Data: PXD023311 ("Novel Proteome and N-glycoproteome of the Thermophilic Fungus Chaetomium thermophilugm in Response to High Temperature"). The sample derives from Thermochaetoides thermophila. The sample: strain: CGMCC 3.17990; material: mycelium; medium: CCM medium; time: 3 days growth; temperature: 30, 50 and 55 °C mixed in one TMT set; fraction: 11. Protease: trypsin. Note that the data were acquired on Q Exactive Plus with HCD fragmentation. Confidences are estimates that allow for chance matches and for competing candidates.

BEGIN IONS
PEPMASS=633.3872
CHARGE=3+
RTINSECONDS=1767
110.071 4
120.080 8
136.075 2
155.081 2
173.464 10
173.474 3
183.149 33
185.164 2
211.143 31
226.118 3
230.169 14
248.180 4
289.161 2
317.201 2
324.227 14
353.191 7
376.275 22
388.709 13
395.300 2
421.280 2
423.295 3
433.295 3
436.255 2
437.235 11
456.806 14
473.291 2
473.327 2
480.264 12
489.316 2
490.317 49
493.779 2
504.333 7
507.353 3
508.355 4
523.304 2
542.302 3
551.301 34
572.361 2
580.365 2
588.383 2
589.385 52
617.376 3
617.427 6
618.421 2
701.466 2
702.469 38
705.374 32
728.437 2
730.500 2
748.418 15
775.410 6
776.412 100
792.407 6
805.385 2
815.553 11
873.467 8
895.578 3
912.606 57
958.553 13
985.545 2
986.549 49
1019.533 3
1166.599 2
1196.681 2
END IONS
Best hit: [TMT6plex]-SYAPGAPIPLLVNK[TMT6plex]
Chance of being right: 0.99
Modifications: a TMT 6/10/11-plex tag on the N-terminus and a TMT 6/10/11-plex tag on K14; Elemental formula: C84[13C]8H150N18[15N]2O22; Calculated monoisotopic mass: 1897.1443 Da; Precursor mass error: -2.4 ppm; Cleavages seen: 12 of 13; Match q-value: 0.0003; Species: Chaetomium thermophilum; Order not fixed by the main ion series: P4-G5
Peaks accounted for: 136.075 is imm Y, 155.081 is int PG, 183.149 is int PI-CO, 211.143 is int PI, 226.118 is int APG, 230.169 is tag ion, 317.201 is b1, 324.227 is int IPL, 376.275 is y1, 421.280 is int PIPL, 423.295 is int PLLV, 436.255 is int PGAPI, 456.806 is y6++, 473.291 is y2-NH3, 480.264 is b2, 490.317 is y2, 523.304 is a3, 551.301 is b3, 572.361 is y3-NH3, 589.385 is y3, 702.469 is y4, 705.374 is b5, 748.418 is a6, 776.412 is b6, 815.553 is y5, 873.467 is b7, 895.578 is y6-NH3, 912.606 is y6, 958.553 is a8, 986.549 is b8, 1196.681 is b10